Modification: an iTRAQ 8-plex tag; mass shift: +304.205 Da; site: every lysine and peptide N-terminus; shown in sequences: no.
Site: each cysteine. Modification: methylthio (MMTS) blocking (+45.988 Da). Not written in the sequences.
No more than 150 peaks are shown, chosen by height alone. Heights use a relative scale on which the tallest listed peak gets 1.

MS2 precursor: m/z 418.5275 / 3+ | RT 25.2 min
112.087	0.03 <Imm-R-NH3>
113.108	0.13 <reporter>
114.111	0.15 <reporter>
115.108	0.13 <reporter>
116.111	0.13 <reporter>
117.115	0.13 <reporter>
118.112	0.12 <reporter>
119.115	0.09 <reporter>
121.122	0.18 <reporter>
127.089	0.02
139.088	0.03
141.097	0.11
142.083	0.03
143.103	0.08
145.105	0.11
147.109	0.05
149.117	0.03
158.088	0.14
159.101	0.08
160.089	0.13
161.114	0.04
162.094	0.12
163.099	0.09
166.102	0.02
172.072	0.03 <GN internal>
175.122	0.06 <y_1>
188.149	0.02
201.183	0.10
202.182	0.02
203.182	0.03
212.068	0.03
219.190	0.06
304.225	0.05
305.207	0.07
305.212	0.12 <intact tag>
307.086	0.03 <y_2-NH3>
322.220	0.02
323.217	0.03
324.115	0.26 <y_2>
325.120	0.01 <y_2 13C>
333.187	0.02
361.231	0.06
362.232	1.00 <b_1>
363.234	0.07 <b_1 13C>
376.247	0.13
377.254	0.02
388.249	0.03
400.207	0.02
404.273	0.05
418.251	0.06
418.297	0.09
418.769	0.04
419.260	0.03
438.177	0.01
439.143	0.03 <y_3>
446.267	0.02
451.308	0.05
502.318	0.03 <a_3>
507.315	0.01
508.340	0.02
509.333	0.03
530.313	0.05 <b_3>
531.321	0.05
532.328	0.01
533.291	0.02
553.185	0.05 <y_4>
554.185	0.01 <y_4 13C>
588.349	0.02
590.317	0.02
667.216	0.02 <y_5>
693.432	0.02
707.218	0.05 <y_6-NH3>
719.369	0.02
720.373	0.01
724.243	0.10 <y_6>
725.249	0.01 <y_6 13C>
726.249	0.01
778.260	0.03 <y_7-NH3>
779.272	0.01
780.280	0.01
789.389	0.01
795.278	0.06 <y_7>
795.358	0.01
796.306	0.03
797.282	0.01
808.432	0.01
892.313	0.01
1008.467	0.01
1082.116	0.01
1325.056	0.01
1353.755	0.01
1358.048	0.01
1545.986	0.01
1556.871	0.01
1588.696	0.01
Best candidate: GPAGNNDCR (near certain)
PTMs: only the fixed ones
Share of listed intensity explained: 56%
Bonds covered: 8 of 8
Protein match: Serine/arginine-rich splicing factor 1 (SRSF1, Q07955)
Position in protein: 9-17
Protein's organism: Homo sapiens
Neutral mass: 1252.561 Da
Residues whose order the peaks leave open: none

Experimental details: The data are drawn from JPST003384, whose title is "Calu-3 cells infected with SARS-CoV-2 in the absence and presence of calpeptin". Organism(s): Homo sapiens. Sample conditions: strain: Calu-3; material: cells. The enzyme used for digestion was trypsin. The data come from TripleTOF 5600.